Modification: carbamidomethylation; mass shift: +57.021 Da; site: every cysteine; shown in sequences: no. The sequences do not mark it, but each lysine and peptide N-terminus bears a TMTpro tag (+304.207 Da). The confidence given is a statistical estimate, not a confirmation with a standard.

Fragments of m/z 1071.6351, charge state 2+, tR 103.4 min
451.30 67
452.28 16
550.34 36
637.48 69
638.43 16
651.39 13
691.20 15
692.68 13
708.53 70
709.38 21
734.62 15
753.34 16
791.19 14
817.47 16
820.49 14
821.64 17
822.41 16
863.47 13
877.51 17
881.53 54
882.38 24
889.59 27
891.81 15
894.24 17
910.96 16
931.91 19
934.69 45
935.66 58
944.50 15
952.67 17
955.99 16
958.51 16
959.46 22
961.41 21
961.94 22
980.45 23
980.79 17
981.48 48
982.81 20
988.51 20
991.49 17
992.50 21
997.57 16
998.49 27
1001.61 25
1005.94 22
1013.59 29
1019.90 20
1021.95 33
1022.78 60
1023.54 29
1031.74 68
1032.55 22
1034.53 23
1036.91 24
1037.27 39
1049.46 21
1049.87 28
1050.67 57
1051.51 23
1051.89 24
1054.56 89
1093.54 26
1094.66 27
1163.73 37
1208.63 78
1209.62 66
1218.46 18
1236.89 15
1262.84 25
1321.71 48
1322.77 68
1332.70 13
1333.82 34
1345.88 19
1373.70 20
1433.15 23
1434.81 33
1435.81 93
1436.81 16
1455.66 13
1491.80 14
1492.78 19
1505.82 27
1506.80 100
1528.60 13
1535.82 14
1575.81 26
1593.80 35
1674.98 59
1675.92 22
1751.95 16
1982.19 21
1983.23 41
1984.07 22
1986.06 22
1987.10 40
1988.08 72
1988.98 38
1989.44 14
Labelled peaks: 451.30 [y1], 637.48 [y3], 708.53 [y4], 821.64 [y5], 934.69 [y6], 1491.80 [y11], 651.39 [b4], 881.53 [b6], 980.45 [b7], 1093.54 [b8], 1208.63 [b9], 1321.71 [b10], 1434.81 [b11], 1505.82 [b12], 863.47 [b6-H2O], 550.34 [b3 or y2], 452.28 [y1 iso1], 638.43 [y3 iso1], 709.38 [y4 iso1], 882.38 [b6 iso1], 1209.62 [b9 iso1]
Proposed peptide: SGTTTEVLDLLASVK
Probability: 90%
Mods: only the fixed ones
Molecular formula: C82[13C]14H166N18[15N]4O31
Mass error: +5.4 ppm
Share of listed intensity explained: 26%
Bond coverage: 9 of 14
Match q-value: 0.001
Protein match: Glucosamine-6-phosphate deaminase [isomerizing], alternative (KY5_0986, A0A291Q3F9)
Residues: 91-105
Taxon: Streptomyces formicae
Measured neutral mass: 2141.256 Da
Stretches of unproven order: S1-T4, T5-E6, S13-V14

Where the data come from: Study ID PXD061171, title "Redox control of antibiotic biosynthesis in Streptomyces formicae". The sample analysed here came from Streptomyces formicae. Recorded for this sample: material: whole-cell biomass; medium: SFM agar; time: 5 days growth. Enzymatic digestion was performed using trypsin. The instrument was Orbitrap Eclipse, and the fragmentation method was CID. Fragment tolerance: 0.5 m/z.